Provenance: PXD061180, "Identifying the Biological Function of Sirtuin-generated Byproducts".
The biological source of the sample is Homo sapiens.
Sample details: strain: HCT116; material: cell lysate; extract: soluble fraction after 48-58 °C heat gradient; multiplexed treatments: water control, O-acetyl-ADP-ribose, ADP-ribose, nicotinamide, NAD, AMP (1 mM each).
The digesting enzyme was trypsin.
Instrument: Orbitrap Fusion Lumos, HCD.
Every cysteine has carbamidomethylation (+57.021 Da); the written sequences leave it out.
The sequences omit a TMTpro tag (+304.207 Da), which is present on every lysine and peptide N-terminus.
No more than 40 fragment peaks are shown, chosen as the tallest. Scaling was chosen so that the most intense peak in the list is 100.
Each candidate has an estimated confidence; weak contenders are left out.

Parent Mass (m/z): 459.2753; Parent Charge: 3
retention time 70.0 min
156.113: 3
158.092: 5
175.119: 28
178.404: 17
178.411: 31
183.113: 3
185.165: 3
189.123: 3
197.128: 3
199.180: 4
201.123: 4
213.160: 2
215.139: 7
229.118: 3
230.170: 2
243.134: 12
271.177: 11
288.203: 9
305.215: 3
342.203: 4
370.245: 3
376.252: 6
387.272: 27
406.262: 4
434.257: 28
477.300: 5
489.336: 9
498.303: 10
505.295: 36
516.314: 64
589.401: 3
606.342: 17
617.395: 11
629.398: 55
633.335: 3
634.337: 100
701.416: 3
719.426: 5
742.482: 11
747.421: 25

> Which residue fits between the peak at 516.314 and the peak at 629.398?
Difference 113.084, in line with leucine or isoleucine (L/I) (residue mass 113.084).

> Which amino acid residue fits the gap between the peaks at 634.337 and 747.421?
With a residue mass of 113.084, leucine or isoleucine (L/I) matches the gap of 113.084.

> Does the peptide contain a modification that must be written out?
None to report.

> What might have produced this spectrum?
EAEILEVLR
ID confidence: 0.99

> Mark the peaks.
b3: 634.337
y4: 516.314
y5: 629.398
b2: 505.295
b1: 434.257
y1: 175.119
y3: 387.272
b4: 747.421
a3: 606.342
int EI: 243.134
y2-NH3: 271.177
y6: 742.482
y4-H2O: 498.303
y2: 288.203
int EI-CO: 215.139
a4: 719.426
y1-NH3: 158.092
a2: 477.300
int LEV: 342.203
int EV-CO: 201.123
a1: 406.262
int EV: 229.118
intact tag: 305.215
int VL-CO: 185.165
y3-NH3: 370.245
int VL: 213.160